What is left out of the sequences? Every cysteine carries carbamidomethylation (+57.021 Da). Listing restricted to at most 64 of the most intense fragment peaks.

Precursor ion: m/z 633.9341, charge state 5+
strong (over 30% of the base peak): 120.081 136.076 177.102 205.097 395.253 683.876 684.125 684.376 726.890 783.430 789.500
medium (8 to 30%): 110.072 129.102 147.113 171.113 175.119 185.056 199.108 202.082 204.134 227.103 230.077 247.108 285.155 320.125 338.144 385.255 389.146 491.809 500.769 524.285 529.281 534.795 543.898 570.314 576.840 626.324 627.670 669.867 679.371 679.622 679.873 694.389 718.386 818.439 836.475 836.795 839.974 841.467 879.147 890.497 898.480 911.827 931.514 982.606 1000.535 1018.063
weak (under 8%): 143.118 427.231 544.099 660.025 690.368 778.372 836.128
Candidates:
  GFDNPETEKLGPTTLLNGELRPYHTPLR (confidence 99%)
Mods: none
Chemical formula: C141H221N39O44
Precursor error: +2.7 ppm
Matched intensity: 47%
Bonds covered: 13 of 27
Annotated peaks: 120.081 is immonium F, 177.102 is a2, 726.890 is y12²⁺, 783.430 is y13²⁺, 205.097 is b2, 136.076 is immonium Y, 669.867 is y11²⁺, 175.119 is y1, 320.125 is b3, 227.103 is internal PE, 576.840 is y9²⁺, 110.072 is immonium H, 199.108 is internal PT, 230.077 is internal DN, 839.974 is y14²⁺, 285.155 is internal LNG, 171.113 is internal LG, 385.255 is y3, 1018.063 is y18²⁺, 890.497 is y15²⁺, 202.082 is internal DN-CO, 879.147 is y23³⁺, 836.128 is y22³⁺, 143.118 is internal LG-CO

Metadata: The biological source of the sample is Homo sapiens. Sample details: strain: HEK293T; medium: DMEM with 10% fetal calf serum and 2 mM glutamine; method: Q Exactive, HCD, label-free. Protease used: trypsin. Fragmentation | HCD.